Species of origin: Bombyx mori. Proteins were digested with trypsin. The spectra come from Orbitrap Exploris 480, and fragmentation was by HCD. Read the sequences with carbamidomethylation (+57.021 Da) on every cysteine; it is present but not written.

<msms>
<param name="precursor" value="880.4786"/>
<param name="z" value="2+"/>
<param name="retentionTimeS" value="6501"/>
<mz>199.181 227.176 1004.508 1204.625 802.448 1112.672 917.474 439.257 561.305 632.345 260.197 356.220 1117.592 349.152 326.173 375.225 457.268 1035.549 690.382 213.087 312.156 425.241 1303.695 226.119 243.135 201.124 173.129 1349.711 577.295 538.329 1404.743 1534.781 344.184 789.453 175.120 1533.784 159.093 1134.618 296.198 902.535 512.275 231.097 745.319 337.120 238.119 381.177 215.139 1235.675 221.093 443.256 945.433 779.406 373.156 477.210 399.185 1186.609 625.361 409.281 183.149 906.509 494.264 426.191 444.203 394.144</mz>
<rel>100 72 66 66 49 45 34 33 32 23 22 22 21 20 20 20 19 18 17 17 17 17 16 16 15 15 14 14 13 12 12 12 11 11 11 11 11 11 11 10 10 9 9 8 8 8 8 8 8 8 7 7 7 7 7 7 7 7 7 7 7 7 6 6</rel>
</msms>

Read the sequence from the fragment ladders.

The neutral mass is 1758.943 Da for the 2+ precursor at m/z 880.4786.

The y-ion series, read from the C-terminus, with a start of 19.018 (water plus a proton):
y2 260.197: +241.179 = perhaps K + L/I (order unknown)
y3 375.225: +115.028 = D
y4 561.305: +186.080 = W
y5 632.345: +71.040 = A
y7 802.448: +170.103 = perhaps A + V, or G + L/I (order unknown)
y8 917.474: +115.026 = maybe D
y9 1004.508: +87.034 = S
y10 1117.592: +113.084 = L/I
y11 1204.625: +87.033 = S
y12 1303.695: +99.070 = V
y13 1404.743: +101.048 = T
y14 1533.784: +129.041 = E
From the final y ion to the full peptide (MH+): 226.17 = maybe L/I + L/I

b ladder, starting at 1.007 for a proton, read from the N-terminus:
b2 227.176: +226.169 = maybe L/I + L/I
b3 356.220: +129.044 = E
b4 457.268: +101.048 = T

These steps get as far as <226.169>ETVSLS<115.026><170.103>AWD<241.179>, leaving the gaps open. I and L are not distinguished.

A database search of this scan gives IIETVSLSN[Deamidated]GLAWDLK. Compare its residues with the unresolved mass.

226.169 = II (calculated 226.168)
115.026 = N[Deamidated] (calculated 115.027)
170.103 = GL (calculated 170.106)
241.179 = LK (calculated 241.179)
Its calculated mass is 1758.940 Da, and the precursor gives 1758.943.

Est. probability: 99%
Explained peaks:
W immonium 159.093
internal TV-CO 173.129
a2 199.181
internal TV 201.124
internal ET-H2O 213.087
internal IE-CO 215.139
b2 227.176
internal ET 231.097
internal IE 243.135
y2 260.197
internal IET-H2O 326.173
internal IET 344.184
b3 356.220
y3 375.225
b4-H2O 439.257
b4 457.268
b5-H2O 538.329
y4 561.305
b6-H2O 625.361
y5 632.345
y7 802.448
y8 917.474
y9 1004.508
y10 1117.592
y11-H2O 1186.609
y11 1204.625
y12 1303.695
y13 1404.743
y14 1533.784
y14 iso1 1534.781